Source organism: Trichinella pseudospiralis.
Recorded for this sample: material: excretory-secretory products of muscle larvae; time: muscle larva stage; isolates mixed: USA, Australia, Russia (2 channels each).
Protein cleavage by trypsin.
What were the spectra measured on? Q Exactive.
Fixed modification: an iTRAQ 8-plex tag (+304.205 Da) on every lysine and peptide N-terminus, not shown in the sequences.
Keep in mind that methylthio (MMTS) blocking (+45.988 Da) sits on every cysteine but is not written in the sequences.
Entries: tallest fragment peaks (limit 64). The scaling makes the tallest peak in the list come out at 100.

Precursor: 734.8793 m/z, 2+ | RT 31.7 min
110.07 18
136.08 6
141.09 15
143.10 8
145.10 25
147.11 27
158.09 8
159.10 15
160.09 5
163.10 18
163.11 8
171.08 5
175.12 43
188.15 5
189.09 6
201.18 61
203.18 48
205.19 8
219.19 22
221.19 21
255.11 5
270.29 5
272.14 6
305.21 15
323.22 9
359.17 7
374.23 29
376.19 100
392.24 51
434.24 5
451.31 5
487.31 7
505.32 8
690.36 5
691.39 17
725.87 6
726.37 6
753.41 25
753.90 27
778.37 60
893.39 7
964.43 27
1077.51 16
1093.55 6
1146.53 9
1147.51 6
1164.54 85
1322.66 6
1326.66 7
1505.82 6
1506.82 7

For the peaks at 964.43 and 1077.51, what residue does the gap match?
The residue mass of leucine or isoleucine (L/I) is 113.08, which matches the gap of 113.08.

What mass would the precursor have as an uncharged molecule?
M = (m/z − 1.00728) × 2 = 1467.744 Da.

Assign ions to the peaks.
[(175.12, "y1+ +R"), (376.19, "y3+ +SN"), (778.37, "y7+"), (893.39, "y8+ +D"), (964.43, "y9+ +A"), (1077.51, "y10+ +I"), (392.24, "b1+ +S"), (505.32, "b2+ +I"), (691.39, "b4+ +AD"), (1093.55, "b8+"), (158.09, "y1-NH3+"), (272.14, "y2-NH3+"), (359.17, "y3-NH3+"), (487.31, "b2-H2O+"), (725.87, "p-H2O++"), (726.37, "p-NH3++")]

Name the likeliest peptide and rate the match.
SIADSLSDSNR
Confidence: very strong
Competing matches: none

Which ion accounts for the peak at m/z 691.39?
m/z 691.39 is b4+: the first 4 residues (SIAD), charge 1+.

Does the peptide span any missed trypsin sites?
Count: 0.